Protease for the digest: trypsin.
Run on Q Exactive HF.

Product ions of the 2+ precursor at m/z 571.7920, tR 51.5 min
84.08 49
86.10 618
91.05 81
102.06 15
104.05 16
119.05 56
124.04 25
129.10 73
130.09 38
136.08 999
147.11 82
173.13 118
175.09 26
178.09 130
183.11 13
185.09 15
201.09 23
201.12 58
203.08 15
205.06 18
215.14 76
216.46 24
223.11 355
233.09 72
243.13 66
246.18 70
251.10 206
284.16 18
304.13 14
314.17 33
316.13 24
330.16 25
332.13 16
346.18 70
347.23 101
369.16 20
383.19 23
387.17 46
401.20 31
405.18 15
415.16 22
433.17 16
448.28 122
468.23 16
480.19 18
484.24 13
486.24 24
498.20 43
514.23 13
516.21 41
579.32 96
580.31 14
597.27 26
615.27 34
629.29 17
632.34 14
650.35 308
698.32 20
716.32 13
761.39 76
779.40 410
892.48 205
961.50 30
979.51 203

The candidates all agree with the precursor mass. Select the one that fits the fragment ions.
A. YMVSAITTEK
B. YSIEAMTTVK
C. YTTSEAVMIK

B

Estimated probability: 99%
Peaks accounted for: [(84.08, "Imm-K-NH3"), (86.10, "Imm-L/I"), (102.06, "Imm-E"), (104.05, "Imm-M"), (129.10, "y1-H2O"), (130.09, "y1-NH3"), (136.08, "Imm-Y"), (147.11, "y1"), (173.13, "internal SI-CO"), (183.11, "internal SI-H2O"), (201.09, "internal EA"), (201.12, "internal SI"), (203.08, "internal AM"), (215.14, "internal IE-CO"), (223.11, "a2"), (233.09, "b2-H2O"), (243.13, "internal IE"), (246.18, "y2"), (251.10, "b2"), (304.13, "internal AMT"), (314.17, "internal IEA"), (330.16, "internal SIE"), (332.13, "internal EAM"), (346.18, "b3-H2O"), (347.23, "y3"), (401.20, "internal SIEA"), (405.18, "internal AMTT"), (448.28, "y4"), (579.32, "y5"), (650.35, "y6"), (761.39, "y7-H2O"), (779.40, "y7"), (892.48, "y8"), (961.50, "y9-H2O"), (979.51, "y9")]